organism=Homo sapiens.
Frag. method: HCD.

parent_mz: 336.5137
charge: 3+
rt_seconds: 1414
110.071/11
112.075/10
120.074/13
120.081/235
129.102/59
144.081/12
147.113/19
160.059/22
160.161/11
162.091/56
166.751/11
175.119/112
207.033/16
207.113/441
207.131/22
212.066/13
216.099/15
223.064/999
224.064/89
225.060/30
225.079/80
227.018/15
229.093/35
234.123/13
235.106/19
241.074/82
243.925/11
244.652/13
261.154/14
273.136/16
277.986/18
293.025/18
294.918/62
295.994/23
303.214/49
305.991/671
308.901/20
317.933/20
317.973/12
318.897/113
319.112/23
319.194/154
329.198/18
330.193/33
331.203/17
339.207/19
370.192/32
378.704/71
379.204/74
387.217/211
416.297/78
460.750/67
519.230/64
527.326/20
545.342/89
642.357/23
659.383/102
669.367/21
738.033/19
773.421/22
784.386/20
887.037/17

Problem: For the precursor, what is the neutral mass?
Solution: 1006.519 Da [(m/z − 1.00728) × 3].

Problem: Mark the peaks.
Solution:
120.081,imm(F)
175.119,y1
207.113,a2
235.106,b2
303.214,y2
330.193,y5²⁺
378.704,y6-NH3²⁺
387.217,y6²⁺
416.297,y3
460.750,y7²⁺
527.326,y4-H2O
545.342,y4
642.357,y5-NH3
659.383,y5
773.421,y6

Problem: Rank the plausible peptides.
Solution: SFNNELKR
Posterior probability: 0.99
Alternatives: none

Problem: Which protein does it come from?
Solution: SWI/SNF-related matrix-associated actin-dependent regulator of chromatin subfamily E member 1 (SMARCE1, Q969G3), residues 265 to 272.

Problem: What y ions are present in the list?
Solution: y1, y2, y3, y4, y5, y6 and y7.